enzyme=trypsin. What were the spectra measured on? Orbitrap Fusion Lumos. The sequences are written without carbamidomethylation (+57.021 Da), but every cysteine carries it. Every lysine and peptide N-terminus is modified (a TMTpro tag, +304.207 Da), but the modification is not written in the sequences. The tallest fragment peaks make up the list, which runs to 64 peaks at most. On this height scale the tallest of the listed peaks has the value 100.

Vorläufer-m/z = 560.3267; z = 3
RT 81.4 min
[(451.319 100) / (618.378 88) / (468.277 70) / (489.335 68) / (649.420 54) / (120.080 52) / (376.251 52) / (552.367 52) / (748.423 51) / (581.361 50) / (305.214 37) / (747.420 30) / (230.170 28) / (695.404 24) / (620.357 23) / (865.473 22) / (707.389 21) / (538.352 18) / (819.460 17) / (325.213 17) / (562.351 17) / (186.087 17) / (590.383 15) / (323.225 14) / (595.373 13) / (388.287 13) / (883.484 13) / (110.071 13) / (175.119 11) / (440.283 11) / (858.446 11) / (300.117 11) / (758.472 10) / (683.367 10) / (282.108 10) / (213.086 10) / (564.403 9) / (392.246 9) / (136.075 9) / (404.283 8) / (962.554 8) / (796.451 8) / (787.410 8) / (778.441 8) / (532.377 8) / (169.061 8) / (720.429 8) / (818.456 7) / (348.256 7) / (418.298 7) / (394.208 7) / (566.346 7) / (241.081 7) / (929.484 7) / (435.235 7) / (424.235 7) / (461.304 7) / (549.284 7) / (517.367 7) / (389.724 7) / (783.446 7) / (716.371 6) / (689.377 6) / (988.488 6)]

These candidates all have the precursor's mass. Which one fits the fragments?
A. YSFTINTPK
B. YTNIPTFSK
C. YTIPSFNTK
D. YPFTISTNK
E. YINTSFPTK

The peptide is YINTSFPTK (E). How many b and y ions match? 4 for A, 5 for B, 3 for C, 2 for D and 9 for E.

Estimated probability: 0.99
Annotated peaks:
y1: 451.32
y2: 552.37
y3: 649.42
y3^2+: 325.21
b1: 468.28
b2: 581.36
b3: 695.40
b4: 796.45
b5: 883.48
b4-18: 778.44
b5-18: 865.47
a1: 440.28
F immonium: 120.08
Y immonium: 136.08
whole tag: 305.21